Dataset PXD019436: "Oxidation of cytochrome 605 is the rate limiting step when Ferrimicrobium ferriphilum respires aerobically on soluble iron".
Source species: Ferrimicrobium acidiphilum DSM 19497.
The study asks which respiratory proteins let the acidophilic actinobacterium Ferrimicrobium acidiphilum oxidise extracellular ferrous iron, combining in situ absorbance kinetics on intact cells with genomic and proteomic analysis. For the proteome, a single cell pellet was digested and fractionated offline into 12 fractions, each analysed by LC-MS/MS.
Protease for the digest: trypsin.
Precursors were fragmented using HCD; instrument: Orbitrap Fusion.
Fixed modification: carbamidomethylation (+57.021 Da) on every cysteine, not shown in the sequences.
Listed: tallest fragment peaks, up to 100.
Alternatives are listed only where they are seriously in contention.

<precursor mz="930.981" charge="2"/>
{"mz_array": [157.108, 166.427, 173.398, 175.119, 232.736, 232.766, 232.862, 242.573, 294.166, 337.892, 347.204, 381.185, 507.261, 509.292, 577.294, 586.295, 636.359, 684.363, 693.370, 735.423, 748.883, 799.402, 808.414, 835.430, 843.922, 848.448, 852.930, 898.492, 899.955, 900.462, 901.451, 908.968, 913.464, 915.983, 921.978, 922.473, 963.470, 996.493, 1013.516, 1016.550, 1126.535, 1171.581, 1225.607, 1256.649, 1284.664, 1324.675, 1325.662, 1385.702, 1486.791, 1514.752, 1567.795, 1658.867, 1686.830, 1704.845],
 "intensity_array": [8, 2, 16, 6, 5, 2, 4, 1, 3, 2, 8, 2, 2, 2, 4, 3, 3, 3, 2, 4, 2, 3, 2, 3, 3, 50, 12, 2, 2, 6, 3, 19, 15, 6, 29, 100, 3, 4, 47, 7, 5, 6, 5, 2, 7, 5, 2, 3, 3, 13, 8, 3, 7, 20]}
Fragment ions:
175.119,y1 +R
347.204,y3 +TA
577.294,y5 +TE
848.448,y8 +SAL
963.470,y9 +D
1126.535,y10 +Y
1225.607,y11 +V
1324.675,y12 +V
1567.795,y15 +GSV
1704.845,y16 +H
852.930,y16^2+
294.166,b2 +RH
636.359,b6
735.423,b7 +V
898.492,b8 +Y
1013.516,b9 +D
507.261,b9^2+
1171.581,b11 +SA
586.295,b11^2+
1284.664,b12 +L
1385.702,b13 +T
693.370,b13^2+
1514.752,b14 +E
808.414,b15^2+ +T
1686.830,b16 +A
843.922,b16^2+
157.108,y1-H2O
996.493,b9-NH3
684.363,b13-H2O^2+
748.883,b14-H2O^2+
799.402,b15-H2O^2+
921.978,parent-H2O^2+
922.473,parent-NH3^2+
381.185,internal HGSV
Possible identities:
* RHGSVVVYDSALTETAR, probability 0.99
Chemical formula: C79H129N25O27; Matched intensity: 79%; Bond coverage: 13 of 16; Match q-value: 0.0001; Protein match: T4-like virus tail tube protein gp19 (FEAC_09130, A0A0D8FVS7); Protein positions: 105-121; Order taken from the database: G3-V5, S10-A11